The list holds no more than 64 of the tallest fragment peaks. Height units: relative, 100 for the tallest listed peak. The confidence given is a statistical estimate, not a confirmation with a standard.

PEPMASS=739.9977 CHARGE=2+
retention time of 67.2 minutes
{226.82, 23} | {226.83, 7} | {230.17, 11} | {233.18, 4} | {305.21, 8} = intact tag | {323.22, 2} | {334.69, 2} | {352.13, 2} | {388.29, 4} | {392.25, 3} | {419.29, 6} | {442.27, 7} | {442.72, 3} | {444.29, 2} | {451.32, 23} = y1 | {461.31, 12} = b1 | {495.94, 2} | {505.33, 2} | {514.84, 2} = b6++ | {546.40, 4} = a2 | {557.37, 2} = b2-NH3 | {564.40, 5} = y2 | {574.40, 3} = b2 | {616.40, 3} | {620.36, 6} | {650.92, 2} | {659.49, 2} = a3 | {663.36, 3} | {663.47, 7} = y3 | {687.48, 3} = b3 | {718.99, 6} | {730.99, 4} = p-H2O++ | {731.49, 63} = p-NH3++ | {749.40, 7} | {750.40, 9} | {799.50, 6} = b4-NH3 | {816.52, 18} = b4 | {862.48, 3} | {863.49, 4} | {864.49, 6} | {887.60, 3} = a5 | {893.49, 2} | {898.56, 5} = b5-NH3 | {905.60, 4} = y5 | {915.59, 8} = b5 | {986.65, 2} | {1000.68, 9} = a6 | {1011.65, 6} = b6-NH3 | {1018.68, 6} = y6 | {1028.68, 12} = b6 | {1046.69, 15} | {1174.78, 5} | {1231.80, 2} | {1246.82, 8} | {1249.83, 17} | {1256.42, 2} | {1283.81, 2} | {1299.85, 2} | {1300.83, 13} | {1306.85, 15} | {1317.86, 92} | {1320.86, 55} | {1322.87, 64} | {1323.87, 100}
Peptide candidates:
- [+304.2071]-RLIEVLK[+304.2071], 85%
- [+304.2071]-RILEVLK[+304.2071], 10%
Mass alone cannot separate the I and L versions.
Modifications: a TMTpro tag on the N-terminus and a TMTpro tag on K7 | Chemical formula: C56[13C]14H125N13[15N]4O16 | Calculated mass: 1477.9841 Da | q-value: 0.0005 | Protein match: ATP synthase subunit alpha (atpA, Q6MGM5) | Location: 417-423 | Organism: Bdellovibrio bacteriovorus | Residues whose order the peaks leave open: none

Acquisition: The sample analysed here came from Bdellovibrio bacteriovorus HD100. Recorded for this sample: strain: HD100 and K-12 MG1655; material: cell pellet; genotype: wild type; medium: Ca/HEPES buffer. The digestion used trypsin. Instrument = Orbitrap Fusion Lumos.